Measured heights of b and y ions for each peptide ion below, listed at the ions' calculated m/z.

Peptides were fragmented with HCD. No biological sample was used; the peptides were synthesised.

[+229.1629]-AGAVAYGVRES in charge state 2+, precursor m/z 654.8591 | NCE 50
106.050[5] (y1)
274.145[5] (y5^2)
301.207[26] (b1)
358.229[36] (b2)
391.194[14] (y3)
429.266[100] (b3)
490.262[4] (y4)
528.334[79] (b4)
547.283[5] (y5)
599.371[61] (b5)
710.347[2] (y6)
762.435[10] (b6)
781.384[2] (y7)
819.456[10] (b7)
880.452[1] (y8)
918.525[1] (b8)
1008.511[2] (y10)

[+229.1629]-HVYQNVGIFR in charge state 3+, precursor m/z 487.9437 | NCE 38
175.119[23] (y1)
184.118[5] (b1^2)
233.652[4] (b2^2)
315.184[4] (b3^2)
322.187[10] (y2)
367.229[100] (b1)
379.213[12] (b4^2)
435.271[6] (y3)
436.235[3] (b5^2)
466.298[77] (b2)
492.293[54] (y4)
591.361[16] (y5)
629.361[29] (b3)
705.404[24] (y6)
757.419[8] (b4)
833.463[8] (y7)
871.462[5] (b5)

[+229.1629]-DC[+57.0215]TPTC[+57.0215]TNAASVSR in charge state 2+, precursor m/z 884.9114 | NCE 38
175.119[46] (y1)
262.151[16] (y2)
345.197[82] (b1)
361.219[10] (y3)
448.251[13] (y4)
505.228[56] (b2)
519.289[14] (y5)
582.277[3] (y11^2)
590.326[100] (y6)
606.275[83] (b3)
704.369[11] (y7)
804.376[25] (b5)
805.416[14] (y8)
964.407[16] (b6)
965.447[13] (y9)
1065.454[10] (b7)
1066.495[8] (y10)
1163.547[56] (y11)
1179.497[11] (b8)
1250.534[6] (b9)
1264.595[8] (y12)
1321.571[4] (b10)
1408.603[4] (b11)
1424.626[20] (y13)

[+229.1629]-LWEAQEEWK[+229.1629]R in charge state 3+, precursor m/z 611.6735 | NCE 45
175.119[86] (y1)
266.692[2] (y2^2)
343.254[100] (b1)
359.732[14] (y3^2)
424.253[12] (y4^2)
488.774[3] (y5^2)
529.334[58] (b2)
532.377[5] (y2)
552.804[1] (y6^2)
588.322[11] (y7^2)
652.843[3] (y8^2)
658.376[100] (b3)
718.456[11] (y3)
729.413[39] (b4)
745.883[8] (y9^2)
847.499[9] (y4)
857.472[22] (b5)
976.541[8] (y5)
986.514[14] (b6)
1104.600[5] (y6)
1115.557[13] (b7)
1175.637[14] (y7)
1301.636[2] (b8)
1304.680[10] (y8)
1490.759[5] (y9)

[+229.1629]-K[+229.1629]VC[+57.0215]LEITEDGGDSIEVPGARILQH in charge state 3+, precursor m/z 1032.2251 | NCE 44
156.077[34] (y1)
284.135[3] (y2)
294.218[5] (b1^2)
343.752[5] (b2^2)
397.219[4] (y3)
423.767[39] (b3^2)
446.262[3] (y8^2)
480.309[17] (b4^2)
510.303[3] (y4)
544.831[100] (b5^2)
601.373[20] (b6^2)
651.896[14] (b7^2)
666.405[2] (y5)
686.497[9] (b2)
716.418[6] (b8^2)
737.442[8] (y6)
773.931[14] (b9^2)
794.463[4] (y7)
802.442[4] (b10^2)
846.527[8] (b3)
888.466[8] (b12^2)
891.516[34] (y8)
931.982[2] (b13^2)
959.611[6] (b4)
990.584[10] (y9)
1088.654[20] (b5)
1119.627[9] (y10)
1201.738[4] (b6)
1232.711[2] (y11)
1302.786[2] (b7)
1319.743[5] (y12)
1548.813[3] (y15)

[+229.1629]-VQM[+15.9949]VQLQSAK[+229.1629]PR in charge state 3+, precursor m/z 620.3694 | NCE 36
175.119[31] (y1)
272.172[80] (y2)
315.218[7] (y3^2)
329.239[100] (b1)
350.737[20] (y4^2)
394.253[19] (y5^2)
457.297[81] (b2)
514.824[26] (y7^2)
578.854[26] (y8^2)
604.333[46] (b3)
628.388[33] (y9^2)
629.430[15] (y3)
700.467[19] (y4)
701.906[2] (y10^2)
703.401[30] (b4)
765.935[13] (y11^2)
787.499[65] (y5)
794.468[7] (b10^2)
831.460[24] (b5)
842.995[6] (b11^2)
915.557[54] (y6)
944.544[7] (b6)
1028.641[39] (y7)
1156.700[24] (y8)
1255.768[9] (y9)